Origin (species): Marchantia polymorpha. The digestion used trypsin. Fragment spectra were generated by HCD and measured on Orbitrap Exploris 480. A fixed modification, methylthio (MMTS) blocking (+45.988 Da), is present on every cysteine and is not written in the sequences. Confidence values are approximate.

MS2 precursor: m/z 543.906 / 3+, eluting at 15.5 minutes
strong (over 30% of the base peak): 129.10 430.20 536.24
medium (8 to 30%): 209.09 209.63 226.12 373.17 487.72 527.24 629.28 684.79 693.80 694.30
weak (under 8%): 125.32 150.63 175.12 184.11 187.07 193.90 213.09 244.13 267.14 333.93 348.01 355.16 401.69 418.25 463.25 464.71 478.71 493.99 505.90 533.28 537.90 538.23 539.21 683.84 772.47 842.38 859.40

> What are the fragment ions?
{"y1": 175.12, "int. EG": 187.07, "y3 2+": 209.63, "int. PN(deam)": 213.09, "b2-H2O": 226.12, "b2": 244.13, "y4 2+": 267.14, "b3-H2O": 355.16, "b3": 373.17, "y7 2+": 401.69, "y3": 418.25, "y8 2+": 430.20, "y9-H2O 2+": 478.71, "y9 2+": 487.72, "y10-H2O 2+": 527.24, "y4": 533.28, "y10 2+": 536.24, "parent-H2O 3+": 537.90, "parent-NH3 3+": 538.23, "int. PN(deam)GGPD": 539.21, "y12 2+": 629.28, "y13-H2O 2+": 684.79, "y13 2+": 693.80, "y13 2+ isotope": 694.30, "y8-NH3": 842.38, "y8": 859.40}

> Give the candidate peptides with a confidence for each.
DKEGEPN(deam)GGPDDSRR (0.99)

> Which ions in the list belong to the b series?
b2 and b3.

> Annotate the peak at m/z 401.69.
The ion y7 2+ accounts for m/z 401.69: the last 7 residues (GPDDSRR), charge 2+.

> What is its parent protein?
Uncharacterized protein (Mp_6g00580, A0AAF6BM42), residues 171 to 185 (not unique: other genes encoding it, 1).

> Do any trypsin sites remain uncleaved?
Uncut after K2 and R14; total 2.